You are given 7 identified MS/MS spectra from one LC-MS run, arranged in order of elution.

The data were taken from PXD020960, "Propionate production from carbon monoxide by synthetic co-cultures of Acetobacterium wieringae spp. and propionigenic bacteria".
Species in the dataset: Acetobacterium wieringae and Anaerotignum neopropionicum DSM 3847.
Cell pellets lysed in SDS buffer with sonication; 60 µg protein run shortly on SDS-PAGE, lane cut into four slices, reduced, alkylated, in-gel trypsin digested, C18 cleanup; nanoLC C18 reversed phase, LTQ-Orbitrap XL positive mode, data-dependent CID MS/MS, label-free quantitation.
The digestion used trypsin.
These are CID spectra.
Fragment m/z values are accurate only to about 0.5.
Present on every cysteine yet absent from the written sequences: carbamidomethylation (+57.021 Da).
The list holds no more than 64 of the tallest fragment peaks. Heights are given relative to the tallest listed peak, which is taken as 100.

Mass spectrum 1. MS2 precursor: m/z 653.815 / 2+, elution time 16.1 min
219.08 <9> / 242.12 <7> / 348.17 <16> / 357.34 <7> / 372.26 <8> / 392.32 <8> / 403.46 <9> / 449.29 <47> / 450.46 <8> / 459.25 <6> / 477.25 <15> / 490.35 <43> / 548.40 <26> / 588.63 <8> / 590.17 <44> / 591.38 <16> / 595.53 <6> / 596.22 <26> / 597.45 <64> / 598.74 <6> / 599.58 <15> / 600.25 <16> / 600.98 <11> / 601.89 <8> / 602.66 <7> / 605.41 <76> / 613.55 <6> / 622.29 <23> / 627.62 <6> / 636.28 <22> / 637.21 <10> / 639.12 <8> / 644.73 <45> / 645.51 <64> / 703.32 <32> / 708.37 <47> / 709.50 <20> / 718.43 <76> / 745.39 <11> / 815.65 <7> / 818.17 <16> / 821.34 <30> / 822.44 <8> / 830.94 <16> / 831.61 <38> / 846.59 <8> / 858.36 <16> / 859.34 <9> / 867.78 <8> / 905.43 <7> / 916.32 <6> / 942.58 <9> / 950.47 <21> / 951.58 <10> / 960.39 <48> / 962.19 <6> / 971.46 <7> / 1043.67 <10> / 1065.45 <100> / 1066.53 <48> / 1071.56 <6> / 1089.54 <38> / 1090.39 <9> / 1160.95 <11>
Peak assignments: 1065.45 = y9+, 597.45 = y10++, 1066.53 = y9+ iso1, 449.29 = y4+, 708.37 = y6+, 644.73 = p-H2O++, 821.34 = y7+, 548.40 = y5+, 950.47 = y8+, 709.50 = y6+ iso1, 858.36 = b7+, 599.58 = b5+, 951.58 = y8+ iso1, 859.34 = b7+ iso1, 822.44 = y7+ iso1, 450.46 = y4+ iso1, 392.32 = y3+, 242.12 = b2+, 357.34 = b3+
Proposed peptide: IKDELCVGCGR, probability 99%

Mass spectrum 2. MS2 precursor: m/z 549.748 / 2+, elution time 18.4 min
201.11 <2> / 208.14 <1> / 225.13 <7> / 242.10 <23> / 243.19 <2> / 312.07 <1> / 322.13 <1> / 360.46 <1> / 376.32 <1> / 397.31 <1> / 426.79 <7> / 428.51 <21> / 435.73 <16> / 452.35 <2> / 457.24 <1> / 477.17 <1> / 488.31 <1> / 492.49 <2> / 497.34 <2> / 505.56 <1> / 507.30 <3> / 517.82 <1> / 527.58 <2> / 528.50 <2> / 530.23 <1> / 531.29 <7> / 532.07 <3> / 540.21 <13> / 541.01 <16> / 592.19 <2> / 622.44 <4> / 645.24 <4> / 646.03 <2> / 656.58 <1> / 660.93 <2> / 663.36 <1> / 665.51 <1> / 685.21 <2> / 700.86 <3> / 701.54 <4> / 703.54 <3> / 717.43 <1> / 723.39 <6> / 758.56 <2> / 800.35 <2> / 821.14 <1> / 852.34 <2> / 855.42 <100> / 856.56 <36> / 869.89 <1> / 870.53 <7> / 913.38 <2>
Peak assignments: 541.01 = p-H2O++, 435.73 = y7++, 870.53 = y7+, 723.39 = y6+, 622.44 = y5+, 645.24 = b6-H2O+, 507.30 = y4+, 492.49 = y8++
Proposed peptide: DIM(+15.99)TDANFR, probability 99%

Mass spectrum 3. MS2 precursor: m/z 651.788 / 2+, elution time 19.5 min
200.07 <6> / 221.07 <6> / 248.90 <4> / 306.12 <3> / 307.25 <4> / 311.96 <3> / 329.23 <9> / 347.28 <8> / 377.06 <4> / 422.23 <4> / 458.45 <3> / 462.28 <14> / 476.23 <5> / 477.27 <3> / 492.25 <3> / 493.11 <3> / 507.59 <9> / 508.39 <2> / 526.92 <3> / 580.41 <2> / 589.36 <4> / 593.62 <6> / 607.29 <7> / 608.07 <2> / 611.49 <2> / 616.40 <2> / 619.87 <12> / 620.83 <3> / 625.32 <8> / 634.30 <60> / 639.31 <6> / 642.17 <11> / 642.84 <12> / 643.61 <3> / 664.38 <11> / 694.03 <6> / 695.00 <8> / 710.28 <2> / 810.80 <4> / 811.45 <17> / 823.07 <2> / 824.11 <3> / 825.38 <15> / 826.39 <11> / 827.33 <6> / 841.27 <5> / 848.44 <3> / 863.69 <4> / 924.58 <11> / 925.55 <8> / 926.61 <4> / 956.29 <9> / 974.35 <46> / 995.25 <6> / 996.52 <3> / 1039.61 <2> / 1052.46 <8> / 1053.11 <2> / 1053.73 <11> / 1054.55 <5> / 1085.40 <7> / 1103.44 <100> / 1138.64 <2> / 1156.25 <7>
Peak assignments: 1103.44 = y9+, 974.35 = y8+, 811.45 = y7+, 462.28 = y4+, 642.84 = p-H2O++, 664.38 = y6+, 956.29 = b8+, 329.23 = b3+, 347.28 = y3+, 1085.40 = y9-H2O+, 200.07 = b2+, 639.31 = b5+, 841.27 = b7+, 492.25 = b4+, 616.40 = y10++, 710.28 = b6+
Proposed peptide: AQEYM(+15.99)AMDSLK, probability 99%

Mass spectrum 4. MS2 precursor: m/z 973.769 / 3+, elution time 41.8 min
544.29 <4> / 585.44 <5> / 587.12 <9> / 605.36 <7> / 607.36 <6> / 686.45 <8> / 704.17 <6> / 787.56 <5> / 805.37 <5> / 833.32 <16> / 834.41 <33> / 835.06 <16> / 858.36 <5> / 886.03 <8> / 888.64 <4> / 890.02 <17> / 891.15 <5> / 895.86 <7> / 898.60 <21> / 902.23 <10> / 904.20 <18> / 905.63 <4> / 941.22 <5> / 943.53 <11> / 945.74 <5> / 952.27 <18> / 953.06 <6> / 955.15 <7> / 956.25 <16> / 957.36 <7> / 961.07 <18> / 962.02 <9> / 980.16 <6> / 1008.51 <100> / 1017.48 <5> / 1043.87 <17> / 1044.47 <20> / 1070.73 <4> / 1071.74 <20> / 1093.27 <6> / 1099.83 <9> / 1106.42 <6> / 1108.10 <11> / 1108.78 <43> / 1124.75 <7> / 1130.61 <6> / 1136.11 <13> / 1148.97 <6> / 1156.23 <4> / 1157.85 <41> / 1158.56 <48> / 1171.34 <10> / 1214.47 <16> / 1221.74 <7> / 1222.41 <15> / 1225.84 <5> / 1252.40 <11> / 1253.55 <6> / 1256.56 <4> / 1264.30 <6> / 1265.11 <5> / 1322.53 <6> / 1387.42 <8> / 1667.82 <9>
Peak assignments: 1008.51 = y16++, 1108.78 = y18++, 1157.85 = y19++, 834.41 = y13++, 898.60 = y14++, 904.20 = b9+, 961.07 = b10+, 1043.87 = y17++, 833.32 = b8+, 1214.47 = y20++, 1252.40 = b12+, 1099.83 = y18-NH3++ or y18-H2O++, 587.12 = b6-H2O+, 962.02 = b10+ iso1, 1148.97 = y19-H2O++, 1106.42 = b11-H2O+, 1253.55 = b12+ iso1, 1322.53 = y22++, 704.17 = b7+, 1093.27 = y8+
Proposed peptide: AGFDTLVEAGYQPENAYFECIHEMK, probability 99%

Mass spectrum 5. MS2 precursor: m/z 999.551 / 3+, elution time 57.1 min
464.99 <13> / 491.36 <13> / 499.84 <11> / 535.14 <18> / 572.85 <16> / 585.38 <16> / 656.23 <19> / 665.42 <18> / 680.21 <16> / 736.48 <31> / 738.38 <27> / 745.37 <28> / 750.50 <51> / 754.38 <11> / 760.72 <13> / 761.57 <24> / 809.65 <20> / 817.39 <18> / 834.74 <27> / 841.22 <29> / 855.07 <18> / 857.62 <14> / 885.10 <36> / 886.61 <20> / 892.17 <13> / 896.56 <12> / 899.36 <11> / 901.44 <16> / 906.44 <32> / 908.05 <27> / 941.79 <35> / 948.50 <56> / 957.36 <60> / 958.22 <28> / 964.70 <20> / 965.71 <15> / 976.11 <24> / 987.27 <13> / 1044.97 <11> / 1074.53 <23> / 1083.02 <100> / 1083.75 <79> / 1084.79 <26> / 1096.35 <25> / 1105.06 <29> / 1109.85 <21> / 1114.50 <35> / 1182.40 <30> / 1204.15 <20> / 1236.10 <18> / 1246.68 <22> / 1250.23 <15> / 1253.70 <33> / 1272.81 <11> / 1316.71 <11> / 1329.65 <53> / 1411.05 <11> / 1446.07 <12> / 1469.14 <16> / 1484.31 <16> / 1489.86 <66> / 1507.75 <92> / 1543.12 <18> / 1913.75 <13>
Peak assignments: 1507.75 = y15+, 1083.75 = y11+, 1489.86 = b14+, 957.36 = b18++, 948.50 = b18-H2O++, 1329.65 = b13+, 1114.50 = b11+, 941.79 = y18++, 1253.70 = b24++, 736.48 = b14-H2O++, 745.37 = b14++ or y15-H2O++, 908.05 = b17++, 834.74 = y16++, 1084.79 = y11+ iso1, 656.23 = b7-H2O+, 665.42 = b13++, 1913.75 = b18+, 491.36 = y5+, 754.38 = y15++, 1316.71 = b26-H2O++
Proposed peptide: KAQTSGTIIDVSQCPDLVPILAVVGSLSK, probability 90%

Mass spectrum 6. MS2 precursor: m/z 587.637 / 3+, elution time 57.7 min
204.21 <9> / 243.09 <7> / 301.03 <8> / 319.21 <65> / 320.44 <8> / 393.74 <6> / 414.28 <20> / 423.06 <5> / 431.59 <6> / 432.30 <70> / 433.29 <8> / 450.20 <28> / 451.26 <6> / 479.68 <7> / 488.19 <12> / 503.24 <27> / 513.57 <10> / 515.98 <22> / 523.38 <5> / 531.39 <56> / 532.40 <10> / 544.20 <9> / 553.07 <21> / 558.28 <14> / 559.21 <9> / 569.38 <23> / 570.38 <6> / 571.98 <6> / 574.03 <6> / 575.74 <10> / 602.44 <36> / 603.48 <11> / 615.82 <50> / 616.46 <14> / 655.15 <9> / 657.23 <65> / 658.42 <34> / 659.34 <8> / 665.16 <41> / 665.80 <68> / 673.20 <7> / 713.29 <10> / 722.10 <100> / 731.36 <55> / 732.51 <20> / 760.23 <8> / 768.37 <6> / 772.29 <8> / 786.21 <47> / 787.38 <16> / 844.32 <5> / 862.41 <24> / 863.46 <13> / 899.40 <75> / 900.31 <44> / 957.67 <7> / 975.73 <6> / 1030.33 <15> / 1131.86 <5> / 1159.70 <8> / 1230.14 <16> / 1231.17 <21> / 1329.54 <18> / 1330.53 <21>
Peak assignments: 722.10 = b13++, 899.40 = b8+, 432.30 = y4+, 665.80 = b12++, 319.21 = y3+, 657.23 = b6+, 531.39 = y5+, 731.36 = y7+, 615.82 = b11++, 786.21 = b7+, 900.31 = b8+ iso1, 602.44 = y6+ or y11++, 658.42 = b6+ iso1, 450.20 = b8++, 862.41 = y8+, 515.98 = b9++, 553.07 = y10++, 732.51 = y7+ iso1, 414.28 = y4-H2O+, 1329.54 = b12+, 787.38 = b7+ iso1, 1030.33 = b9+, 558.28 = b5+, 863.46 = y8+ iso1, 488.19 = y9++, 532.40 = y5+ iso1, 204.21 = y2+, 1159.70 = b10+, 301.03 = y3-H2O+, 760.23 = y14++, 433.29 = y4+ iso1, 243.09 = b2+, 975.73 = y9+, 768.37 = b7-H2O+, 431.59 = y8++, 393.74 = b7++, 844.32 = y8-H2O+
Proposed peptide: LESDLVEIMEAVIDGK, probability 99%

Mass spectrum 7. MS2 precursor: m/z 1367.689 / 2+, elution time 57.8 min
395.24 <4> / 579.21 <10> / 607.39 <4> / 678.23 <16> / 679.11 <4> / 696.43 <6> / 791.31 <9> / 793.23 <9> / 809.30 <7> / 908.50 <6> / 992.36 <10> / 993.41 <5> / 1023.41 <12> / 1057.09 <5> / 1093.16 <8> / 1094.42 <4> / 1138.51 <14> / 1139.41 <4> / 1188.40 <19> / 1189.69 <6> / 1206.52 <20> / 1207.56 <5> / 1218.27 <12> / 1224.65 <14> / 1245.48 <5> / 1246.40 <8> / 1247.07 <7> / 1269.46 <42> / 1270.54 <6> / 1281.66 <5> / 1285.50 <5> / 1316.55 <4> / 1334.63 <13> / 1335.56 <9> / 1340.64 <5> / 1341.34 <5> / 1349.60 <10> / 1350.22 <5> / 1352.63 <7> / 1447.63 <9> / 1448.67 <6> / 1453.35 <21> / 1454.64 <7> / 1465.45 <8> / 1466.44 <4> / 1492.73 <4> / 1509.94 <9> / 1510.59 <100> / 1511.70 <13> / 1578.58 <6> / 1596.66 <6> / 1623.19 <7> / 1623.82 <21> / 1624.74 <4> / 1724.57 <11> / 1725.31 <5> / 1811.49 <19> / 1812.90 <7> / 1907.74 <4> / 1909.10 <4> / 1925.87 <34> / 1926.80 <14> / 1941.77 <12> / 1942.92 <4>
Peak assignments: 1510.59 = y14+, 1269.46 = y11+, 1925.87 = y18+, 1453.35 = y13+, 1623.82 = y15+, 1206.52 = b12-H2O+, 1811.49 = y17+, 678.23 = b7-H2O+, 1926.80 = y18+ iso1, 1224.65 = b12+, 1138.51 = y10+, 1511.70 = y14+ iso1, 1334.63 = b14-H2O+, 1941.77 = b19+, 1218.27 = y23++, 1023.41 = y9+, 1724.57 = y16+, 579.21 = b6-H2O+, 992.36 = b10-H2O+, 791.31 = b8-H2O+, 1447.63 = b15-H2O+, 793.23 = y7+, 1465.45 = b15+, 1246.40 = y24++, 1352.63 = b14+, 809.30 = b8+, 1596.66 = b16+, 696.43 = b7+, 1270.54 = y11+ iso1, 908.50 = y8+, 1578.58 = b16-H2O+, 1281.66 = b13+, 1942.92 = b19+ iso1, 1466.44 = b15+ iso1, 1492.73 = y14-H2O+, 679.11 = b7-H2O+ iso1, 1094.42 = b11-NH3+, 1139.41 = y10+ iso1, 1907.74 = y18-H2O+, 395.24 = y3+, 1624.74 = y15+ iso1, 607.39 = y5+
Proposed peptide: ELGPEAVINSTIGALMDDDGELVTFK, probability 90%